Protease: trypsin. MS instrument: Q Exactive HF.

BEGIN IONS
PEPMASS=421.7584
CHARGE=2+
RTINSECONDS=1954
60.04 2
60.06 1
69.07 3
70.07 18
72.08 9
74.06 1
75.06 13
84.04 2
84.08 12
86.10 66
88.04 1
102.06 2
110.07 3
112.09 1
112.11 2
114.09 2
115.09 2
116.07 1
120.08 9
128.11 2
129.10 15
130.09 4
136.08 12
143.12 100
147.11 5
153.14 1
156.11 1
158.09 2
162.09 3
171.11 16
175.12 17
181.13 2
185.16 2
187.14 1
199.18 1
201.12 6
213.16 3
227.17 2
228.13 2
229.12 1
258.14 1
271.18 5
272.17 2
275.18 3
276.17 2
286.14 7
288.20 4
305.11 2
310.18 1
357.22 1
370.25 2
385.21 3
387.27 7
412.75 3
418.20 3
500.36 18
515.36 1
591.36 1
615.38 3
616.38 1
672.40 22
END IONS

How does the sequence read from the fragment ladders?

At charge 2+, a precursor m/z of 421.7584 gives a neutral mass of 841.502 Da.

y series | from C-terminus | start H2O + H+ (19.018):
y1 175.12: +156.10 = R
y2 288.20: +113.08 = L/I
y3 387.27: +99.07 = V
y4 500.36: +113.09 = L/I
y5 615.38: +115.02 = D
y6 672.40: +57.02 = G
End of the y ladder to MH+: 170.11 = possibly A + V, or G + L/I (order not shown)

b ladder (N-terminus first), start = proton (1.007):
b2 171.11: +170.10 = possibly A + V, or G + L/I (order not shown)
b3 228.13: +57.02 = G

Result: [gap 170.10]GDLVLR, incomplete where a mass is shown. L is written for L/I.

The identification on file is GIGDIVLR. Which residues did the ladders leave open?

GI accounts for the 170.10 gap (calc. 170.106).
The whole peptide comes to 841.502 Da, against 841.502 measured.

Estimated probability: 99%
Peak labels: y1 = 175.12 | y2 = 288.20 | y3 = 387.27 | y4 = 500.36 | y5 = 615.38 | y6 = 672.40 | b2 = 171.11 | b3 = 228.13 | y1-NH3 = 158.09 | y2-NH3 = 271.18 | y3-NH3 = 370.25 | a2 = 143.12 | precursor-H2O 2+ = 412.75 | int. IV-CO = 185.16 | int. DI-CO = 201.12 | int. IV = 213.16 | int. DI = 229.12 | int. IGD = 286.14 | int. GDIV = 385.21 | imm. V = 72.08 | imm. L/I = 86.10 | imm. D = 88.04 | imm. R-NH3 = 112.09